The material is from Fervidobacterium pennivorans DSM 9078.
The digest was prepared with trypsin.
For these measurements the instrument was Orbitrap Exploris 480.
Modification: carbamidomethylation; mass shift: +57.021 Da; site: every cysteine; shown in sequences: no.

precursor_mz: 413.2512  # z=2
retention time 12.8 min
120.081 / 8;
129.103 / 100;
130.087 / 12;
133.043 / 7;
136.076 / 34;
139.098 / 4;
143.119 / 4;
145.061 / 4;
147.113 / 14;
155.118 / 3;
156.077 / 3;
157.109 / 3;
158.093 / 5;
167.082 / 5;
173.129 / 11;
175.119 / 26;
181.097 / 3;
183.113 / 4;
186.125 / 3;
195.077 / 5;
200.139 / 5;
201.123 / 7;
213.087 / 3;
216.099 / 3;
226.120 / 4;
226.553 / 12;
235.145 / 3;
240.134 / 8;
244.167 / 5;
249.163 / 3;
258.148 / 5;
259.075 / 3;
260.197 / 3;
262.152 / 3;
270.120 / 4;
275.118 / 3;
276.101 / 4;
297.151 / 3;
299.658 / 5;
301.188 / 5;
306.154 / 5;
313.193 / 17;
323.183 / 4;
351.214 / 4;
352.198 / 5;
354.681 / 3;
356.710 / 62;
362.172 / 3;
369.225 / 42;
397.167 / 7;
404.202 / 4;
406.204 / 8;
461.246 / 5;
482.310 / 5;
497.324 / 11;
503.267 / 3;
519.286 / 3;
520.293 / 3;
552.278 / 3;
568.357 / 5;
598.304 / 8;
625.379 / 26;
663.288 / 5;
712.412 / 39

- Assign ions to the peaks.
  y1 +R 175.119 | y3 +PP 369.225 | y4 +K 497.324 | y4++ 249.163 | y5 +A 568.357 | y6 +G 625.379 | y6++ 313.193 | y7 +S 712.412 | y7++ 356.710 | b2 +IS 201.123 | b3 +G 258.148 | y1-H2O 157.109 | y1-NH3 158.093 | y3-H2O 351.214 | y3-NH3 352.198 | b2-H2O 183.113 | b3-H2O 240.134 | a2 173.129 | int SG 145.061 | int AK 200.139 | int SGA 216.099

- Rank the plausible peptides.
  ISGAKPPR
Estimated probability: 99%
Also possible: -

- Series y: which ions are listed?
  y1, y3, y4, y5, y6 and y7.

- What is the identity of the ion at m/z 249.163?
  Peak m/z 249.163 -> y4++: the last 4 residues (KPPR), charge 2+.

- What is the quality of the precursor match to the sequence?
  The calculated value is m/z 413.2507, and the resulting error is +1.2 ppm.

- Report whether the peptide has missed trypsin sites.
  No missed cleavages.